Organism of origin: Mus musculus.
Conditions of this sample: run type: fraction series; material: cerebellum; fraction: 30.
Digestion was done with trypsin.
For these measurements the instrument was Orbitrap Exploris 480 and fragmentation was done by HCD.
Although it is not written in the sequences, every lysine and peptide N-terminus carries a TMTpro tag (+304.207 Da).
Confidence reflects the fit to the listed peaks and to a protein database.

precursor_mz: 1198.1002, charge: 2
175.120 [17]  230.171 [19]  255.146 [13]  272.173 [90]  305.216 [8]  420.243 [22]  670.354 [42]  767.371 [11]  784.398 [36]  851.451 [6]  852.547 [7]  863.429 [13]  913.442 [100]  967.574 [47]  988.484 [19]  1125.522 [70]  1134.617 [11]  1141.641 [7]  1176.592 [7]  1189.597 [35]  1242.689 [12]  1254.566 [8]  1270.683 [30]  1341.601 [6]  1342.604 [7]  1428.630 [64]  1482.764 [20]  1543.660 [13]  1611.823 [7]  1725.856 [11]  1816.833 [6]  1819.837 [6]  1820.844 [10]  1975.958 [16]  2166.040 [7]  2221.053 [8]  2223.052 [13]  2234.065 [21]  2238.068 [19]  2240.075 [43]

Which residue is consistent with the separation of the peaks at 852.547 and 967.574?
The gap comes to 115.027. The residue that fits is aspartate (D), residue mass 115.027.

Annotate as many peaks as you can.
175.120	y1 +R
272.173	y2 +P
670.354	y6
784.398	y7 +N
913.442	y8 +E
1125.522	y10 +PD
1254.566	y11 +E
1341.601	y12 +S
1428.630	y13 +S
1543.660	y14 +D
1975.958	y15 +K
988.484	y15^2+
420.243	b1 +D
852.547	b2 +K
967.574	b3 +D
1141.641	b5 +SS
1270.683	b6 +E
1482.764	b8 +PD
1725.856	b10 +EN
863.429	b10^2+
255.146	y2-NH3
767.371	y7-NH3
1242.689	a6
1189.597	precursor-NH3^2+
305.216	whole tag
1342.604	y12 isotope

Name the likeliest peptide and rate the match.
DKDSSEPDENPATEPR, 99%

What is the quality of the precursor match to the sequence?
The error is +2.6 ppm relative to the theoretical m/z of 1198.0971.